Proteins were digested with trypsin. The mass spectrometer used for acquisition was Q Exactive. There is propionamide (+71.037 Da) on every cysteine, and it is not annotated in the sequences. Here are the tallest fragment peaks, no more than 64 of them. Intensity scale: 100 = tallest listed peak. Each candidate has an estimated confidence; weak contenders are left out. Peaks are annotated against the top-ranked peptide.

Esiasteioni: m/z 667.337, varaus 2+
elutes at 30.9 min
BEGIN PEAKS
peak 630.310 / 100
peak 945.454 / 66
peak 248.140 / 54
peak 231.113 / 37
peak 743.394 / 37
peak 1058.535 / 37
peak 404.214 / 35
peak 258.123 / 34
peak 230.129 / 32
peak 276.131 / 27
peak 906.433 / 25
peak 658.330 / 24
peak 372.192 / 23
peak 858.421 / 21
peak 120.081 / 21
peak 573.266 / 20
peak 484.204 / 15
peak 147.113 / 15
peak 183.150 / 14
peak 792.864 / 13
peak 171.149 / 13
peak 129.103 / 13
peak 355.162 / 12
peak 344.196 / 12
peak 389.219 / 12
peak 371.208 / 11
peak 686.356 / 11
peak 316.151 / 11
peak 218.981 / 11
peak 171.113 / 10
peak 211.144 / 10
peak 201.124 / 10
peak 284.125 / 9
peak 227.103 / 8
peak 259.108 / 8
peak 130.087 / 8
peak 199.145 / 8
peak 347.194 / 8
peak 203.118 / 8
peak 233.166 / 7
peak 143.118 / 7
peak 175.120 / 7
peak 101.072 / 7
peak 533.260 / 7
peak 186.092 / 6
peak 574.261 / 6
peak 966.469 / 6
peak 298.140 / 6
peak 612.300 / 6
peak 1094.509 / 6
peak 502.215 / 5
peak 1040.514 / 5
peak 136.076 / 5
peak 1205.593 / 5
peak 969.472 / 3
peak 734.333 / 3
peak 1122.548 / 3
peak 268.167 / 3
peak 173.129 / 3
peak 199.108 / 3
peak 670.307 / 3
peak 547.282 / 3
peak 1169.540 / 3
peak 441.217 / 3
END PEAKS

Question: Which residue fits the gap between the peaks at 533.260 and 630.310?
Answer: gap=97.050; residue=proline (P); residue mass=97.053

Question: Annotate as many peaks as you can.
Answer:
147.113 → y1+ +K
347.194 → y3+ +AE
404.214 → y4+ +G
533.260 → y5+ +E
630.310 → y6+ +P
743.394 → y7+ +L
858.421 → y8+ +D
945.454 → y9+ +S
276.131 → b2+ +QF
389.219 → b3+ +I
129.103 → y1-H2O+
130.087 → y1-NH3+
612.300 → y6-H2O+
258.123 → b2-H2O+
259.108 → b2-NH3+
371.208 → b3-H2O+
372.192 → b3-NH3+
573.266 → b5-H2O+
686.356 → b6-H2O+
969.472 → b9-H2O+
1040.514 → b10-H2O+
1169.540 → b11-H2O+
101.072 → a1+
248.140 → a2+
658.330 → p-H2O++
173.129 → internal IS-CO
183.150 → internal LP-CO
199.108 → internal PE-CO
201.124 → internal IS
211.144 → internal LP
227.103 → internal PE
284.125 → internal PEG
298.140 → internal ISD-H2O
316.151 → internal ISD
355.162 → internal PEGA
484.204 → internal PEGAE
120.081 → imm F

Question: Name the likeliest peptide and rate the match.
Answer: QFISDLPEGAEK (firm)

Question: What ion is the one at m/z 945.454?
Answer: m/z 945.454 is y9+: the last 9 residues (SDLPEGAEK), charge 1+.

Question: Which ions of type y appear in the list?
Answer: y1, y3, y4, y5, y6, y7, y8 and y9.

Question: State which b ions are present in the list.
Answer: b2 and b3.